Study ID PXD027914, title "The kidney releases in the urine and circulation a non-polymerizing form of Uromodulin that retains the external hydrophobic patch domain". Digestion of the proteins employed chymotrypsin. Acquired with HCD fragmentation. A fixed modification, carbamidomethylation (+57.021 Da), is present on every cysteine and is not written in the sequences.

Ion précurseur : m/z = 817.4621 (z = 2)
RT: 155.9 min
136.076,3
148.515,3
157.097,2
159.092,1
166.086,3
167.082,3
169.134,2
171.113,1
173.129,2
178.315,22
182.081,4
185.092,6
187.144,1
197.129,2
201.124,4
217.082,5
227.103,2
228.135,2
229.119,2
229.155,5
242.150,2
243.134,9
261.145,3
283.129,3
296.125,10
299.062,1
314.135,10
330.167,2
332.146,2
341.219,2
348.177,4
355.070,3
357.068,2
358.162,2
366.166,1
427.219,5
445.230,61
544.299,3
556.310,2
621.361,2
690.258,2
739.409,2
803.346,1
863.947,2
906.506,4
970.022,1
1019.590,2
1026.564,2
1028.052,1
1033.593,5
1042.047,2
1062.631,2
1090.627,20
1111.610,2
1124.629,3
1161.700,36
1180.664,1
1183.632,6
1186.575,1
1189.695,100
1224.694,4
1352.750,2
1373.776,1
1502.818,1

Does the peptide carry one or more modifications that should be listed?
Yes, it has cyclisation to pyroglutamate on the N-terminus.

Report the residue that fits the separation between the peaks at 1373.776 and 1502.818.
The distance between the peaks is 129.042, which fits the residue mass of glutamate (E), 129.043.

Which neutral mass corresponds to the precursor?
1632.910 Da, obtained as 2 × (m/z − 1.00728).

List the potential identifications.
(-17.03)-QLLLPRSDLAVPSEL
Chance of being right: 99%

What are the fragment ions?
y2 at 261.145, y3 at 348.177, y4 at 445.230, y5 at 544.299, y11 at 1183.632, b8 at 906.506, b9 at 1019.590, b10 at 1090.627, b11 at 1189.695, b13 at 1373.776, b14 at 1502.818, y2-H2O at 243.134, y3-H2O at 330.167, y4-H2O at 427.219, a2 at 197.129, a10 at 1062.631, a11 at 1161.700, internal PS-CO at 157.097, internal PS-H2O at 167.082, internal AV at 171.113, internal PS at 185.092, internal DL-CO at 201.124, internal SE at 217.082, internal DL at 229.119, internal PSE-H2O at 296.125, internal PSE at 314.135